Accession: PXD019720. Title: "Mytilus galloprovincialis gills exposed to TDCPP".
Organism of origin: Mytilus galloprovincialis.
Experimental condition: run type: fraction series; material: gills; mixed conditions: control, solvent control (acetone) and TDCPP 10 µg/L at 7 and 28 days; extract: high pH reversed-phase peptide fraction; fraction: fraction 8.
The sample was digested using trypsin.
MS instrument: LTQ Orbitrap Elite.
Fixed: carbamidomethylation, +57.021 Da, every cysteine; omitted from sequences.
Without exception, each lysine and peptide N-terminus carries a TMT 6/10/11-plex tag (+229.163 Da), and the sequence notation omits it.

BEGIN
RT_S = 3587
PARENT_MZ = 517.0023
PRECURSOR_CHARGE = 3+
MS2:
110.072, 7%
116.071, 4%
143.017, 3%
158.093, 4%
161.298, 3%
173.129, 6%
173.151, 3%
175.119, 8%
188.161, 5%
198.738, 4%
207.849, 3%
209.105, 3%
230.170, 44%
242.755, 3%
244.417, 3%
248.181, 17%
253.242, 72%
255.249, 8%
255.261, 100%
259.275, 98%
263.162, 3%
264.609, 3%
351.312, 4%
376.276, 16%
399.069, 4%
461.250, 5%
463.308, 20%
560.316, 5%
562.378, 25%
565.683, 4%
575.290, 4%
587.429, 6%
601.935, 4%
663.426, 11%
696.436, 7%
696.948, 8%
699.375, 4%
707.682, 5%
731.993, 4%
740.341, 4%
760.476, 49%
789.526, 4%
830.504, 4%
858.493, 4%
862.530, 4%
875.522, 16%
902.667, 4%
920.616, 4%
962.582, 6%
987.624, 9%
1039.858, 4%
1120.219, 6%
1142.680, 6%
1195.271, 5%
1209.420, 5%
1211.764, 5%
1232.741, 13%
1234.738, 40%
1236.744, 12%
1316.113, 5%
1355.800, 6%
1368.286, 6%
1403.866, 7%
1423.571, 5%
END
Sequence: KTTPTVSK
Estimated probability: 99%
Molecular formula: C61[13C]12H128N13[15N]3O19
Monoisotopic mass: 1547.9855 Da
Precursor mass error: -0.3 ppm
Source protein: Histone H1/5 (MGAL_10B007301, A0A8B6ETA9)
Residues: 34-41
Taxon: Mytilus galloprovincialis
Neutral mass: 1547.985 Da
Residues whose order the peaks leave open: none
Annotated peaks:
230.170 tag ion
376.276 y1+
463.308 y2+
562.378 y3+
587.429 b1+
663.426 y4+
760.476 y5+
789.526 b3+
962.582 y7+
987.624 b5+